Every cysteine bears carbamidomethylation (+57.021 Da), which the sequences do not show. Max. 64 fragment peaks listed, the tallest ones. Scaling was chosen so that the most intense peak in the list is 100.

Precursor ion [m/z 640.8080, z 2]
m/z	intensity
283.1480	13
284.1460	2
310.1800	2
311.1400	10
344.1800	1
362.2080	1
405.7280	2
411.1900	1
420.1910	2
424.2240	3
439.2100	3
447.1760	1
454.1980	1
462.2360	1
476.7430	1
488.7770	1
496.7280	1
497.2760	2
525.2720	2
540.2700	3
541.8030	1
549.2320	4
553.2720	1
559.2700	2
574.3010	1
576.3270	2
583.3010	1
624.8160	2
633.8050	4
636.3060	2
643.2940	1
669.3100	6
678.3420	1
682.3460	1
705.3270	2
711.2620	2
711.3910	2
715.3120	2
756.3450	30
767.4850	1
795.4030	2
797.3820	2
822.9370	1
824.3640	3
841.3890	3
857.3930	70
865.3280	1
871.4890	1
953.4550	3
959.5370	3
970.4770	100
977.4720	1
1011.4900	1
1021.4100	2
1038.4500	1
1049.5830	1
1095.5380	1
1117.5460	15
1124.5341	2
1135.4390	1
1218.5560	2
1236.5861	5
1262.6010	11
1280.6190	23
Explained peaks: y2 (310.1800); y4 (540.2700); y5 (669.3100); y6 (756.3450); y7 (857.3930); y8 (970.4770); y9 (1117.5460); y9 2+ (559.2700); b2 (311.1400); b3 (424.2240); b4 (525.2720); y7-H2O 2+ (420.1910); y8-NH3 (953.4550); a2 (283.1480); a4 (497.2760); int(FLT) (362.2080); int(SETE) (447.1760)
Sequence: YFLTSETEYK [99%]
Modifications: none
Chemical formula: C60H85N11O20
Monoisotopic mass: 1279.5972 Da
Precursor error: +3.3 ppm
Intensity explained: 70%
Bonds covered: 7 of 9
Precursor neutral mass: 1279.601 Da
Residues the ladder does not order: T7-E8, Y9-K10

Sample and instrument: Sample organism: Phytophthora nicotianae. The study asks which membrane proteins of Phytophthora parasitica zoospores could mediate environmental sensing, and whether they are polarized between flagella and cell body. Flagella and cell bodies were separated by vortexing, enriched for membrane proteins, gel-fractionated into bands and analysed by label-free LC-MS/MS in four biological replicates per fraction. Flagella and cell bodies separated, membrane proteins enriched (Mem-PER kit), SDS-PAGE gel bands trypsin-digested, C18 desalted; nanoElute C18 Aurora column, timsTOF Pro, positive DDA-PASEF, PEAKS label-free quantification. Conditions of this sample: material: zoospore flagella membrane fraction; time: zoospore stage; medium: V8 liquid medium, then 2% water agar for 7 days, zoospores released in water; extract: membrane-enriched (Mem-PER), SDS-PAGE gel band in-gel tryptic digest. Enzyme used for proteolysis: trypsin. Acquired on timsTOF Pro.